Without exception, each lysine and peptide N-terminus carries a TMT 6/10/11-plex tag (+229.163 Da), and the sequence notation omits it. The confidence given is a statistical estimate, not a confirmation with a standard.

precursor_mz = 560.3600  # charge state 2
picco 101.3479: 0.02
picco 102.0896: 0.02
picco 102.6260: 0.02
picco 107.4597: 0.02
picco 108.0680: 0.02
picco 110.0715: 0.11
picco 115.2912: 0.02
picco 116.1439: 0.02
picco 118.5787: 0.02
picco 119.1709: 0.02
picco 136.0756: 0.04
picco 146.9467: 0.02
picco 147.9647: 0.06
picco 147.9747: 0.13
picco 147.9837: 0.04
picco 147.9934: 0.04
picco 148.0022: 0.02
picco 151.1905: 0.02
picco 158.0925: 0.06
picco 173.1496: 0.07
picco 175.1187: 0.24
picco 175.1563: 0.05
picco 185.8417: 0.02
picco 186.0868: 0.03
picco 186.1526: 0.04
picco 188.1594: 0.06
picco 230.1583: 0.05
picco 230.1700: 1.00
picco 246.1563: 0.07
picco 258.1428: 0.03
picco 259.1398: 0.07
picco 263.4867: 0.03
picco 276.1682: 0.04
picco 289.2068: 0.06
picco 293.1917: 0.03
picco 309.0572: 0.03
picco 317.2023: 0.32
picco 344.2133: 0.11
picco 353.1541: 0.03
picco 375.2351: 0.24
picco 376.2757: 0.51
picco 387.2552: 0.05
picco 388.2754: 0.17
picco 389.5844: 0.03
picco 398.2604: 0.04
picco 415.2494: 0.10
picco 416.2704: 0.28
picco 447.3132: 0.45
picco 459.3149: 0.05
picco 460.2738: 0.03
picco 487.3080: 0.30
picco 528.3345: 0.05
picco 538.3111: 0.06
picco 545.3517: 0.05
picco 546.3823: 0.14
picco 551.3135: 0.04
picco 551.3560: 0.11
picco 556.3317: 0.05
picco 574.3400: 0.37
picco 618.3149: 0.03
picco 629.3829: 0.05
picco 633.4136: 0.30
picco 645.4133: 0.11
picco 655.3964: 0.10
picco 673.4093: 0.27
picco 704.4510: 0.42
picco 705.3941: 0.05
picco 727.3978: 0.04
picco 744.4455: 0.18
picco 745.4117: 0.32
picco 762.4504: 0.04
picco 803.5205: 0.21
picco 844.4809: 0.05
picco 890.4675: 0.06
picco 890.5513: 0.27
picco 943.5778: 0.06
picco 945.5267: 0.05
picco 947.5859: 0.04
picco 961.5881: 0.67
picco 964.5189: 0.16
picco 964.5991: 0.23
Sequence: SVASVAK [very high, 99%]
Mods: only the fixed ones
Elemental formula: C44[13C]8H92N10[15N]2O14
Theoretical neutral mass: 1118.7065 Da
Backbone bonds with an ion: 6 of 6
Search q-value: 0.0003
Species: Canis lupus
Neutral mass: 1118.705 Da
Residues whose order the peaks leave open: none
Peak labels: y1 +K = 376.2757; y2 +A = 447.3132; y3 +V = 546.3823; y4 +S = 633.4136; y5 +A = 704.4510; y6 +V = 803.5205; b1 +S = 317.2023; b2 +V = 416.2704; b3 +A = 487.3080; b4 +S = 574.3400; b5 +V = 673.4093; b6 +A = 744.4455; y5-NH3²⁺ = 344.2133; b2-H2O = 398.2604; b4-H2O = 556.3317; b5-H2O = 655.3964; a1 = 289.2068; a2 = 388.2754; a3 = 459.3149; a5 = 645.4133; precursor-H2O²⁺ = 551.3560; internal-VAS = 258.1428; intact tag = 230.1700

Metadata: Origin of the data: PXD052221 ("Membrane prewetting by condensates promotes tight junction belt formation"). Source organism: Canis lupus familiaris. Sample details: strain: MDCK-II. Protein digestion was performed with trypsin. Acquired on Orbitrap Fusion Lumos.